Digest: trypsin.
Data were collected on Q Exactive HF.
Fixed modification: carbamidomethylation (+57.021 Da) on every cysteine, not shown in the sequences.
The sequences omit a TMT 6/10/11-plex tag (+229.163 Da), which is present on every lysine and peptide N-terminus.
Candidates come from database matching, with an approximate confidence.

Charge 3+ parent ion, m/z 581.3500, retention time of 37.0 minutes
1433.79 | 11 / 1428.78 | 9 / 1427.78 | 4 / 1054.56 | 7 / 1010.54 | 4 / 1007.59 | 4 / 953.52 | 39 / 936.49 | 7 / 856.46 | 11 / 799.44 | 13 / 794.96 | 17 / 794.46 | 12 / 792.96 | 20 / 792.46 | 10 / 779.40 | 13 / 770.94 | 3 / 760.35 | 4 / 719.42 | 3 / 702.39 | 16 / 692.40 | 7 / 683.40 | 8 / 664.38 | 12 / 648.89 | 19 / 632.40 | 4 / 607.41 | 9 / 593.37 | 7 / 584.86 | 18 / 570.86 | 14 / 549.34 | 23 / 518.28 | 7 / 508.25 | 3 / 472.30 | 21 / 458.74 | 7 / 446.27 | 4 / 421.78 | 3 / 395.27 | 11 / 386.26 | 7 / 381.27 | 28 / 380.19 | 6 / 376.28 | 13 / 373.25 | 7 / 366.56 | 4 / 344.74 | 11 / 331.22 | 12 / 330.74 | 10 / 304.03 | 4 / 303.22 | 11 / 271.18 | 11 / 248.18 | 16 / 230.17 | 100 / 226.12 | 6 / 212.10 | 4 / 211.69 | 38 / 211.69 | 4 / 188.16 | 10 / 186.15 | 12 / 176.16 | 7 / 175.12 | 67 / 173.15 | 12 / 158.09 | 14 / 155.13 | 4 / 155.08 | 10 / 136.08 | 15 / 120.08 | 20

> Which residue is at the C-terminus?
R, arginine.

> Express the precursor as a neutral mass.
From (m/z − 1.00728) × 3 we get 1741.028 Da.

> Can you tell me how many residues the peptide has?
The peptide is 13 residues long.

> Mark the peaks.
158.09 y1-NH3, 175.12 y1, 212.10 internal-GPG, 226.12 internal-PGA, 230.17 intact tag, 271.18 y2-NH3, 303.22 a1, 331.22 b1, 344.74 b2(2+), 380.19 internal-PGPGA, 386.26 b3-H2O(2+), 395.27 b3(2+), 446.27 y4, 472.30 b5(2+), 508.25 internal-PGPGAQ, 549.34 b7(2+), 584.86 b8(2+), 648.89 b9(2+), 683.40 b10-H2O(2+), 692.40 b10(2+), 702.39 y7, 719.42 b11-NH3(2+), 799.44 y8, 856.46 y9, 936.49 y10-NH3, 953.52 y10, 1054.56 y11

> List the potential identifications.
TKTPGPGAQSALR (confidence 99%)

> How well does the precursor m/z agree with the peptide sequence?
The calculated m/z is 581.3490, so the error is +1.7 ppm.

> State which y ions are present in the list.
y1, y4, y7, y8, y9, y10 and y11.